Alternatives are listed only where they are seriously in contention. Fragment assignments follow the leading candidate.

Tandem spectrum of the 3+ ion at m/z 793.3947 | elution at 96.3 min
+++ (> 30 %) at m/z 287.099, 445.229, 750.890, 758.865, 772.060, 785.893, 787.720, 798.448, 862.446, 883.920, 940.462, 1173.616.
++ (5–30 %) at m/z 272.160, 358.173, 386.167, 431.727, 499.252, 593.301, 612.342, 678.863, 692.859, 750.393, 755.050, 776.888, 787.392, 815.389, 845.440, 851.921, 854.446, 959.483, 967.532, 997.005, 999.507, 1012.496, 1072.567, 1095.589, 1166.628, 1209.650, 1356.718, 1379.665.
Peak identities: 862.446 is y8, 431.727 is y8++, 999.507 is y9 +H, 815.389 is y14++, 883.920 is y15++ +H, 940.462 is y16++ +L, 997.005 is y17++ +L, 755.050 is y20+++ +GNV, 287.099 is b3 +DGN, 386.167 is b4 +V, 499.252 is b5 +L, 612.342 is b6 +L, 1379.665 is b12, 758.865 is b13++ +H, 798.448 is y8-CH4SO, 851.921 is y15-CH4SO++, 358.173 is a4, 772.060 is p-CH4SO+++, 787.392 is p-H2O+++, 787.720 is p-NH3+++
Ranked matches:
1. DGNVLLHEMQ(deam)IQHPTASM(ox)IAR (45%)
2. DGNVLLHEMQIQ(deam)HPTASM(ox)IAR (40%)
3. another sequence or form (15%)
Protein: Chaperonin containing TCP1 subunit 6 (CCT6, Q9VXQ5)
Organism: Drosophila melanogaster
Observed mass: 2377.162 Da

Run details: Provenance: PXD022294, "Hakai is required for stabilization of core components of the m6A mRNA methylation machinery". Biological source: Drosophila melanogaster. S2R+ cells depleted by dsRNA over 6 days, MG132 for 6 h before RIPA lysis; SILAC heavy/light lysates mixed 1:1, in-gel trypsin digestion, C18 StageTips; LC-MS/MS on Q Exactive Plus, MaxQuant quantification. Sample conditions: strain: S2R+; material: cells; silac mix: Hakai knockdown (heavy) vs lacZ control knockdown (light), forward. Proteins were proteolysed with trypsin. Mass spectrometer: Q Exactive Plus. Fragmentation method: HCD.